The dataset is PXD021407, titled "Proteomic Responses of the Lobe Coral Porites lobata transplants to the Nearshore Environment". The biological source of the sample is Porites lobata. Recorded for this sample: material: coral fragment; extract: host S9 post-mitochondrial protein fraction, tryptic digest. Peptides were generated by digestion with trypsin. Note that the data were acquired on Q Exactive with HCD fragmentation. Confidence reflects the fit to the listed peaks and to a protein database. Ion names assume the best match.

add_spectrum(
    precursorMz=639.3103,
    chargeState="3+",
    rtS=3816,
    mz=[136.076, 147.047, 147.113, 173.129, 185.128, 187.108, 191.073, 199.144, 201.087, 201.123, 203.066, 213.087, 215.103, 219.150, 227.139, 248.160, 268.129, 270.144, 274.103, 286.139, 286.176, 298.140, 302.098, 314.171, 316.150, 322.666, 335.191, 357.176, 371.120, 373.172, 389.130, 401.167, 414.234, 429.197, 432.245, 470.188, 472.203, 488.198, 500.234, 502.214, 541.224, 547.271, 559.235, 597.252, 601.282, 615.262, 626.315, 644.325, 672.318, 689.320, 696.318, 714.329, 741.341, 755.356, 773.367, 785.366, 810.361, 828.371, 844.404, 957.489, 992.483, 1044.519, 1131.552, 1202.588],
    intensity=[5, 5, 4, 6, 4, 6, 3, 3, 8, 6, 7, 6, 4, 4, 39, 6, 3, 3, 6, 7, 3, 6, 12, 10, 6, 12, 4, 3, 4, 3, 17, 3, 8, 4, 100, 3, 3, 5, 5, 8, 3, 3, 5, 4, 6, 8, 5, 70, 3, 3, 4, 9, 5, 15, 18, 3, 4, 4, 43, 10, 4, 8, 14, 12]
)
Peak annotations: y1 (147.113), internal LS-CO (173.129), internal LA (185.128), internal DV-CO (187.108), a2 (199.144), internal AE (201.087), internal LS (201.123), internal SD (203.066), internal PD (213.087), internal DV (215.103), b2 (227.139), y2 (248.160), internal SDA (274.103), internal ADV (286.139), a3 (286.176), internal AEP (298.140), internal DAD (302.098), b3 (314.171), internal LSD (316.150), y6^2 (322.666), y3 (335.191), internal ADVA (357.176), internal DVAS (373.172), internal SDAD (389.130), internal DADV (401.167), y4-H2O (414.234), b4 (429.197), y4 (432.245), b5 (500.234), y5 (547.271), b6-H2O (597.252), b6 (615.262), y6-H2O (626.315), y6 (644.325), b7-H2O (696.318), b7 (714.329), y7-H2O (755.356), y7 (773.367), b8 (785.366), y8 (844.404), y9 (957.489), y10 (1044.519), y11 (1131.552), y12 (1202.588)
Putative peptide: (+42.01)-ALSDADVASSLAEPDPSTK, probability 0.99
PTMs: acetylation on the N-terminus; Chemical formula: C80H130N20O34; Monoisotopic mass: 1914.9058 Da; Precursor error: +1.7 ppm; Share of listed intensity explained: 86%; Bonds covered: 17 of 18; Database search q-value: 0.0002; Protein's organism: Porites lobata; Precursor neutral mass: 1914.909 Da; Stretches of unproven order: A1-L2